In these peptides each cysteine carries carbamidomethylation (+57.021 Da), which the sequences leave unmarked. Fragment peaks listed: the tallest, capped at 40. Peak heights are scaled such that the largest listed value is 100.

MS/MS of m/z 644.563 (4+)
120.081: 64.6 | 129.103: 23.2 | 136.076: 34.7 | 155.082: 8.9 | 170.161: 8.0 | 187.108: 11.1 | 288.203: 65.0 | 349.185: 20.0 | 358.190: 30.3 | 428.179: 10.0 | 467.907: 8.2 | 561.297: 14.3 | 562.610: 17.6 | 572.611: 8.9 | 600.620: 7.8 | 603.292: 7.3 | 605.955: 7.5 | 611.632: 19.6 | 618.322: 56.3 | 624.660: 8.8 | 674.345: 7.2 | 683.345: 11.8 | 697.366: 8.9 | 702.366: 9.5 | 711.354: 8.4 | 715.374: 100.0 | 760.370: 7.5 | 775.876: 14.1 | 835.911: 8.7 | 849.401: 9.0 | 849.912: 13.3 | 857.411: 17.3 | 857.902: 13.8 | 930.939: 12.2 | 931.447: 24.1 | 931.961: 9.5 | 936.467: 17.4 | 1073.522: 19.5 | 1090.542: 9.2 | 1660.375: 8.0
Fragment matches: 288.203 -> y2 +LR, 561.297 -> y5 +TGD, 618.322 -> y6 +G, 715.374 -> y7 +P, 358.190 -> y7(2+), 603.292 -> b5, 702.366 -> b6 +V, 936.467 -> b8 +SF, 1073.522 -> b9 +H, 711.354 -> b12(2+) +KYG, 775.876 -> b13(2+) +E, 857.411 -> b14(2+) +Y, 930.939 -> b15(2+) +F, 697.366 -> y7-H2O, 349.185 -> y7-H2O(2+), 155.082 -> internal PG, 187.108 -> internal VS, 428.179 -> internal PGTGD, 120.081 -> Imm-F, 136.076 -> Imm-Y, 931.447 -> b15(2+)+i
Assignment: DRVMTVSFHKYGEYFPGTGDLR
How sure: 99%
Could also be: none
PTMs: none | Calculated monoisotopic mass: 2574.2325 Da | Explained intensity: 73% | Backbone bonds with an ion: 11 of 21 | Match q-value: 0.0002 | Measured neutral mass: 2574.223 Da | Order not fixed by the main ion series: D1-T5, S7-F8, K10-G12, T18-D20, L21-R22

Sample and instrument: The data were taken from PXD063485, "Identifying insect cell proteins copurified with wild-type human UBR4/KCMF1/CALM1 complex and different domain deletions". The sample was obtained from Trichoplusia ni. The proteins underwent Asp-N digestion. Mass spectrometer: Orbitrap Exploris 480. Fragmentation method: HCD.